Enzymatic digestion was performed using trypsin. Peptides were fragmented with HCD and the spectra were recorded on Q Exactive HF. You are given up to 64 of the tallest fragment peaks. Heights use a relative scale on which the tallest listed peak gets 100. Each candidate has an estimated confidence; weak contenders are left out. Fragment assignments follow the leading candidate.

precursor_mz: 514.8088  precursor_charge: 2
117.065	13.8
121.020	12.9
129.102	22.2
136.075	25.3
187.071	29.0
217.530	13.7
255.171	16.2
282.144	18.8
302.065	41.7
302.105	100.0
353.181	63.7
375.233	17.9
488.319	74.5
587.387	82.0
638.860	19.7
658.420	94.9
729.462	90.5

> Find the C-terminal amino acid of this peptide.
Arginine, symbol R.

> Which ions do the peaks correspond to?
375.233 [y3 +SIR], 488.319 [y4 +I], 587.387 [y5 +V], 658.420 [y6 +A], 729.462 [y7 +A], 187.071 [b2 +EG], 282.144 [b3-H2O], 353.181 [b4-H2O]

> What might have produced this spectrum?
  EGLAAVISIR (0.99)